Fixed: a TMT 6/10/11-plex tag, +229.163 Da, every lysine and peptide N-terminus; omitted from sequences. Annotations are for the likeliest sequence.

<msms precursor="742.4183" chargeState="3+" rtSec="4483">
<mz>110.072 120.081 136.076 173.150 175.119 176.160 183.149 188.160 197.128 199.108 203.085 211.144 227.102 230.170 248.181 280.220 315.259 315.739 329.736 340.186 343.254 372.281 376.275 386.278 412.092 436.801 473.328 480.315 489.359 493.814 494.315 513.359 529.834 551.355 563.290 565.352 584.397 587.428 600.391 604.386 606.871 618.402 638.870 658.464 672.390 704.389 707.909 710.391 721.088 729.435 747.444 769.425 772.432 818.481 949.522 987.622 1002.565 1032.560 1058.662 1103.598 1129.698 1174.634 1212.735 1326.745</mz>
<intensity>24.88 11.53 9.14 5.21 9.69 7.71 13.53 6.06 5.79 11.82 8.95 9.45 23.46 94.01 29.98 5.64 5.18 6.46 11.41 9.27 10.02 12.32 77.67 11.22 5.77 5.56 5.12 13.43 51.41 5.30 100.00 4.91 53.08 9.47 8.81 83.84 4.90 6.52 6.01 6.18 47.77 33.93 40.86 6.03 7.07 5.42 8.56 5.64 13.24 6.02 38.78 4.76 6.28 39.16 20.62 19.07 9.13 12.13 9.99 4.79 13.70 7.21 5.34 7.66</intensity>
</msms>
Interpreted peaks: 376.275 is y1, 489.359 is y2, 618.402 is y3, 747.444 is y4, 818.481 is y5, 949.522 is y6, 587.428 is b1, 658.464 is b2, 329.736 is b2++, 386.278 is b3++, 436.801 is b4++, 987.622 is b5, 494.315 is b5++, 1058.662 is b6, 529.834 is b6++, 1129.698 is b7, 565.352 is b7++, 638.870 is b8++, 704.389 is b9++, 600.391 is y3-H2O, 729.435 is y4-H2O, 1032.560 is y7-CH4SO, 1103.598 is y8-CH4SO, 1174.634 is y9-CH4SO, 1212.735 is b8-CH4SO, 721.088 is precursor-CH4SO+++, 203.085 is int MA, 230.170 is cleaved tag
Leading candidate: KAITDAAM[Oxidation]MAEELK [very high]
Formula: C88[13C]12H172N19[15N]3O29S2 | Theoretical neutral mass: 2224.2416 Da | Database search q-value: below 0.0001 | Observed mass: 2224.233 Da

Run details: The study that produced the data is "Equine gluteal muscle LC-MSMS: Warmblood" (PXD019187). The biological source of the sample is Equus caballus. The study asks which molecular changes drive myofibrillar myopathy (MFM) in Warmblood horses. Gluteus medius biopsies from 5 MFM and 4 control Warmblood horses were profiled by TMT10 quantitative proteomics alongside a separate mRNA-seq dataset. The sample: strain: Warmblood; material: gluteus medius muscle; mixed groups: myofibrillar myopathy and control horses in one TMT10 set; extract: RIPA buffer protein extract, tryptic peptides. Enzymatic digestion was performed using trypsin. MS used: Q Exactive HF.